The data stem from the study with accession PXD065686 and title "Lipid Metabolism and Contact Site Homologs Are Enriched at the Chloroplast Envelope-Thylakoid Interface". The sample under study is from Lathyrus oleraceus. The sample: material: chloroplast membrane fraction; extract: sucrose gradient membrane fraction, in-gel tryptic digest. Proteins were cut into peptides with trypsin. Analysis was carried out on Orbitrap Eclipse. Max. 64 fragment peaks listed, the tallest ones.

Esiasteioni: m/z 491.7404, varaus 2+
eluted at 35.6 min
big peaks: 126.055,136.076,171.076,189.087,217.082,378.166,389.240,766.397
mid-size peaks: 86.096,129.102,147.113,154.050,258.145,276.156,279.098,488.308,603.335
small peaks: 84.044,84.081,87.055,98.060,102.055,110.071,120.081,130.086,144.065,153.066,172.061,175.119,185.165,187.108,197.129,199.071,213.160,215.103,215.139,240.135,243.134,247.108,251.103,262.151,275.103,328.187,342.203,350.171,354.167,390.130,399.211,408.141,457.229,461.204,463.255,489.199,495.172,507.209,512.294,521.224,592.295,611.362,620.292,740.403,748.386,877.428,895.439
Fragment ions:
mz,ion
84.04,E-H2O immonium
84.08,K-NH3 immonium
86.10,L/I immonium
102.06,E immonium
129.10,y1-H2O
130.09,y1-NH3
136.08,Y immonium
147.11,y1
185.17,internal VL-CO
187.11,internal DV-CO
189.09,a2
199.07,b2-H2O
213.16,internal VL
215.10,internal DV
215.14,internal LE-CO
217.08,b2
243.13,internal LE
251.10,internal YD-CO
258.15,y2-H2O
276.16,y2
279.10,internal YD
328.19,internal DVL
342.20,internal VLE
378.17,internal YDV
389.24,y3
390.13,internal EYD-H2O
408.14,internal EYD
457.23,internal DVLE
488.31,y4
495.17,b4
507.21,internal EYDV
603.34,y5
748.39,y6-H2O
766.40,y6
877.43,y7-H2O
895.44,y7
Candidates:
1. SEYDVLEK - 99%
PTMs: none | Calculated mass: 981.4655 Da | Intensity explained: 75% | Protein: MAR-binding filament-like protein 1-1 (KIW84_074473, A0A9D4ZZZ5) | Protein's organism: Pisum sativum | Order taken from the database: none